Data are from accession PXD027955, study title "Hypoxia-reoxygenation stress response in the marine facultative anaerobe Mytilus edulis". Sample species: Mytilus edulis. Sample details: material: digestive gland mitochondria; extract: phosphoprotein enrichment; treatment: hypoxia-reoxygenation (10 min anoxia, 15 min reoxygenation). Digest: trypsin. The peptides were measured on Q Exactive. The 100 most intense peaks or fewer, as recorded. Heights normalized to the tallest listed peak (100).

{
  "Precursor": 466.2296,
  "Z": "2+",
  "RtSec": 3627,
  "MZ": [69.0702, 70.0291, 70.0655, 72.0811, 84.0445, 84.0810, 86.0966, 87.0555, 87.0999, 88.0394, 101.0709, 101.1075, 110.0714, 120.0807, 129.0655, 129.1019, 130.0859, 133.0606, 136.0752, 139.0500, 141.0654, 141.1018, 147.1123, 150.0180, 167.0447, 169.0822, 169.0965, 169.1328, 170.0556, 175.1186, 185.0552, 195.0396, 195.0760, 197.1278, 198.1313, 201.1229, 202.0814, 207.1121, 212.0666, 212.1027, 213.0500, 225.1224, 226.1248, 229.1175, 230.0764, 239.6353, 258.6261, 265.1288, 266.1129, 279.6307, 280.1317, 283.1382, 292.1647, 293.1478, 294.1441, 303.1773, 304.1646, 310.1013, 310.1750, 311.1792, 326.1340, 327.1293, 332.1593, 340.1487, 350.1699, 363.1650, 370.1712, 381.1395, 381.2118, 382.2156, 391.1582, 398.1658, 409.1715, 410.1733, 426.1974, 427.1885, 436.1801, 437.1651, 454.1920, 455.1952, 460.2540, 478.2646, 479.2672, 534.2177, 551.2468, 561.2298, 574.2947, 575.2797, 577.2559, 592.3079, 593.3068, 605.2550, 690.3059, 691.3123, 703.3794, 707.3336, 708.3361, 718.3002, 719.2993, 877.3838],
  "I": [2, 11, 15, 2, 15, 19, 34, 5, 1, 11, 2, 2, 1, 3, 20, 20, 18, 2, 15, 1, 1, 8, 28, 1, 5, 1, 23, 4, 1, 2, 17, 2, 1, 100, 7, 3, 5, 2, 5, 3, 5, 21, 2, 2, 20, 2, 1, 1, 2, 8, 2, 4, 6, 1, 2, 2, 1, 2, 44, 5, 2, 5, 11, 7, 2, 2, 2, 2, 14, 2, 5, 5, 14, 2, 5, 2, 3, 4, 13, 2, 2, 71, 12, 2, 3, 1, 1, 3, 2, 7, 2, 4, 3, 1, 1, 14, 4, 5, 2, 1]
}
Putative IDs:
* (-17.03)-QIDNPAYK (99%)
PTMs: cyclisation to pyroglutamate on the N-terminus; Elemental formula: C42H62N10O14; Monoisotopic mass: 930.4447 Da; Error: -0.1 ppm; Explained intensity: 81%; Bonds covered: 6 of 7; From protein: Calreticulin (MEDL_18512, A0A8S3R7D4); Order not fixed by the main ion series: Q1-I2
Interpreted peaks:
- y1, 147.1123
- y2, 310.1750
- y3, 381.2118
- y4, 478.2646
- y4++, 239.6353
- y5, 592.3079
- y6, 707.3336
- b2, 225.1224
- b3, 340.1487
- b4, 454.1920
- b5, 551.2468
- y1-H2O, 129.1019
- y1-NH3, 130.0859
- y2-H2O, 292.1647
- y2-NH3, 293.1478
- y4-H2O, 460.2540
- y5-NH3, 575.2797
- y6-NH3, 690.3059
- b2-H2O, 207.1121
- b4-H2O, 436.1801
- b4-NH3, 437.1651
- b5-NH3, 534.2177
- b6-NH3, 605.2550
- a1, 84.0445
- a2, 197.1278
- a4, 426.1974
- PA-CO internal, 141.1018
- PA internal, 169.0965
- ID-CO internal, 201.1229
- DN-CO internal, 202.0814
- NP internal, 212.1027
- ID internal, 229.1175
- DN internal, 230.0764
- NPA internal, 283.1382
- DNP internal, 327.1293
- PAY internal, 332.1593
- DNPA internal, 398.1658
- imm(P), 70.0655
- imm(K-NH3), 84.0810
- imm(L/I), 86.0966
- imm(N), 87.0555
- imm(D), 88.0394
- imm(Q), 101.0709
- imm(K), 101.1075
- imm(Y), 136.0752
- imm(L/I) isotope, 87.0999
- a2 isotope, 198.1313
- b2 isotope, 226.1248
- y2 isotope, 311.1792
- y3 isotope, 382.2156
- b4 isotope, 455.1952
- y4 isotope, 479.2672
- y5 isotope, 593.3068
- y6-NH3 isotope, 691.3123
- y6 isotope, 708.3361